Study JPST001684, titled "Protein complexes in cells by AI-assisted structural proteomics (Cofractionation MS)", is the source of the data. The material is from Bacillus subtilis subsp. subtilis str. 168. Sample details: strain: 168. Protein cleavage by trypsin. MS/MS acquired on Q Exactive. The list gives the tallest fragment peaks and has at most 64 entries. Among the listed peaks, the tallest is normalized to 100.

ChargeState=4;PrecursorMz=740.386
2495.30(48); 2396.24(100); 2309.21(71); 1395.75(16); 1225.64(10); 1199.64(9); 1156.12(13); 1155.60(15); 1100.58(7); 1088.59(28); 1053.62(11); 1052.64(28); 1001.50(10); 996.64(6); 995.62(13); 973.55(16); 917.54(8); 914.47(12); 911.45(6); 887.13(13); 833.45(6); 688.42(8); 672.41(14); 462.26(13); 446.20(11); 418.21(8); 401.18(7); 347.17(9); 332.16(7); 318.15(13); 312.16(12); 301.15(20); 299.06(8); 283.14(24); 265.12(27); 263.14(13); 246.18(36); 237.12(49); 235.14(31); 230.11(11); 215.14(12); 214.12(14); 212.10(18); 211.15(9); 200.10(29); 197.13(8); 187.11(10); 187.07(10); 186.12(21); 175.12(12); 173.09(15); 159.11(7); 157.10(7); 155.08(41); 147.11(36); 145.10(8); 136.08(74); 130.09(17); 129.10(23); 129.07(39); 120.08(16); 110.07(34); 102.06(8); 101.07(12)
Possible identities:
1) AGATYVSPFLGRLDDIGHN[+0.9840]GLDLISEVK, very strong, 98%
Molecular formula: C132H208N34O43
Theoretical neutral mass: 2957.5135 Da
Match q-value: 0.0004
Taxon: Bacillus subtilis
Neutral mass: 2957.515 Da
Residues whose order the peaks leave open: A1-G2, P8-D15, I16-G17, G20-D22, S25-E26
Interpreted peaks:
- a2, 101.07
- imm E, 102.06
- imm H, 110.07
- imm F, 120.08
- b2, 129.07
- y1-H2O, 129.10
- y1-NH3, 130.09
- imm Y, 136.08
- int(AT-CO), 145.10
- y1, 147.11
- int(AT-H2O), 155.08
- int(VS-CO), 159.11
- int(AT), 173.09
- int(VS), 187.11
- b3, 200.10
- int(GAT-H2O), 212.10
- int(GAT), 230.11
- int(YV-CO), 235.14
- int(TY-CO), 237.12
- y2, 246.18
- int(YV), 263.14
- int(TY), 265.12
- b4-H2O, 283.14
- b4, 301.15
- int(SPF), 332.16
- b5-H2O, 446.20
- y4, 462.26
- y6, 688.42
- y9, 973.55
- y10, 1088.59
- y11, 1225.64
- y13, 1395.75
- y21, 2309.21
- y22, 2396.24
- y23, 2495.30